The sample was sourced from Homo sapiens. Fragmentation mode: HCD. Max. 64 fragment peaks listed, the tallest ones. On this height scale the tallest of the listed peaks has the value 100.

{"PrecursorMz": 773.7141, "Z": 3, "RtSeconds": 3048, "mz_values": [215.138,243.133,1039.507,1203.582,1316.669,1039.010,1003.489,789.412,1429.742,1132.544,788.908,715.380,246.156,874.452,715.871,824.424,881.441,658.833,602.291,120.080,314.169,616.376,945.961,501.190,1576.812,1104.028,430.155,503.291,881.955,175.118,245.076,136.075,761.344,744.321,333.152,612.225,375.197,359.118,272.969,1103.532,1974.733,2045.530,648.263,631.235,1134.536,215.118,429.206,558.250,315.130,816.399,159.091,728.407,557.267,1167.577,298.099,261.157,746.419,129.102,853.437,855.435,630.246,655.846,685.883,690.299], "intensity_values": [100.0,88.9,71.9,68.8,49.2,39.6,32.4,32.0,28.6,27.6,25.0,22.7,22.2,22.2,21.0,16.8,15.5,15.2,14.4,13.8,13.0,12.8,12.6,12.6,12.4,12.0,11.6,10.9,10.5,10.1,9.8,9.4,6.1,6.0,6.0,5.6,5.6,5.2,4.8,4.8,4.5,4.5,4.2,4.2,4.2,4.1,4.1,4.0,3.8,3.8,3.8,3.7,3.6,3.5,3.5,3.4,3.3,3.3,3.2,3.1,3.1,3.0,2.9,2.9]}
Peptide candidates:
- LEADENAFLIAEEEELKEAR: 99%
Mods: none | Elemental formula: C100H159N25O38 | Calculated mass: 2318.1278 Da | Error: -3.2 ppm | Matched intensity: 85% | Cleavages seen: 17 of 19 | Neutral mass: 2318.120 Da | Order not shown by the fragments: none
Peaks accounted for:
m/z 175.118: y1 +R
m/z 246.156: y2 +A
m/z 375.197: y3 +E
m/z 503.291: y4 +K
m/z 616.376: y5 +L
m/z 874.452: y7 +EE
m/z 1132.544: y9 +EE
m/z 1203.582: y10 +A
m/z 602.291: y10^2
m/z 1316.669: y11 +I
m/z 658.833: y11^2
m/z 1429.742: y12 +L
m/z 715.380: y12^2
m/z 1576.812: y13 +F
m/z 788.908: y13^2
m/z 824.424: y14^2 +A
m/z 881.441: y15^2 +N
m/z 945.961: y16^2 +E
m/z 1039.010: y18^2 +AD
m/z 1103.532: y19^2 +E
m/z 243.133: b2 +LE
m/z 314.169: b3 +A
m/z 429.206: b4 +D
m/z 558.250: b5 +E
m/z 1003.489: b9
m/z 728.407: y6-NH3
m/z 215.138: a2
m/z 245.076: DE internal
m/z 261.157: FL internal
m/z 315.130: ENA internal
m/z 333.152: NAF internal
m/z 359.118: DEN internal
m/z 430.155: ADEN internal
m/z 120.080: F immonium
m/z 789.412: y13^2 isotope
m/z 1039.507: y18^2 isotope
m/z 1104.028: y19^2 isotope